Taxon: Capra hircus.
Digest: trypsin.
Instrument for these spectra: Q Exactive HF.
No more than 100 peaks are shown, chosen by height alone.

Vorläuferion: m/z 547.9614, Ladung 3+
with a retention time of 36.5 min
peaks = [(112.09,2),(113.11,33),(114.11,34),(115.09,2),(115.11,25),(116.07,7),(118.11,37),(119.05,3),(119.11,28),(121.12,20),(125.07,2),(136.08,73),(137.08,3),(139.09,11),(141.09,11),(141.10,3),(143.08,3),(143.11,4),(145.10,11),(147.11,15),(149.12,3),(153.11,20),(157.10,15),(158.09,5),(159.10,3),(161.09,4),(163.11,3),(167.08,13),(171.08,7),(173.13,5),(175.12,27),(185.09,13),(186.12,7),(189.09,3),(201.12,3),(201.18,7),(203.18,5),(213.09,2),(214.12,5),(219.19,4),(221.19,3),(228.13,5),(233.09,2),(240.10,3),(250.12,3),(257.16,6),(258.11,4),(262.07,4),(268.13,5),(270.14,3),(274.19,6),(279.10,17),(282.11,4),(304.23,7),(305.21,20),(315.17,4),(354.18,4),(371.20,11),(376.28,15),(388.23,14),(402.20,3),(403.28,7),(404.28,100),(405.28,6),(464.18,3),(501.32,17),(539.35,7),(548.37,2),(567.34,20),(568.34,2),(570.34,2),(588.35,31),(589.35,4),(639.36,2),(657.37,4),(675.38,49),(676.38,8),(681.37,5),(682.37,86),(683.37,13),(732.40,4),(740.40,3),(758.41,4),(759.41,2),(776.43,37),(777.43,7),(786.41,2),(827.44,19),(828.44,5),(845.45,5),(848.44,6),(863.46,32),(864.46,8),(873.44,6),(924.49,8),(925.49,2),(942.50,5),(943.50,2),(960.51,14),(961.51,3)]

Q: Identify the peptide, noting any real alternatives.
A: (+304.21)-VYDPSTSSLNVR (prob. 99%)

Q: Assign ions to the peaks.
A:
ion	m/z
immonium R-NH3	112.09
tag reporter	113.11
tag reporter	114.11
tag reporter	115.11
tag reporter	118.11
tag reporter	119.11
tag reporter	121.12
immonium Y	136.08
immonium Y 13C	137.08
internal PS-CO	157.10
y1-NH3	158.09
internal ST-CO	161.09
internal PS-H2O	167.08
internal ST-H2O	171.08
internal SL-CO	173.13
y1	175.12
internal PS	185.09
internal NV-CO	186.12
internal ST	189.09
internal SL	201.12
internal DP	213.09
internal NV	214.12
internal LN	228.13
y2-NH3	257.16
y2	274.19
internal YD	279.10
internal SLN	315.17
y3-NH3	371.20
a1	376.28
y3	388.23
internal SSLN	402.20
b1	404.28
b1 13C	405.28
y4	501.32
a2	539.35
b2	567.34
b2 13C	568.34
y5-H2O	570.34
y5	588.35
y5 13C	589.35
y6-H2O	657.37
y6	675.38
y6 13C	676.38
b3	682.37
b3 13C	683.37
y7-H2O	758.41
y7	776.43
y7 13C	777.43
y8-H2O	845.45
b5-H2O	848.44
y8	863.46
y8 13C	864.46
y9-H2O	942.50
y9-H2O 13C	943.50
y9	960.51
y9 13C	961.51

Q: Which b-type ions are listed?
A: b1, b2 and b3.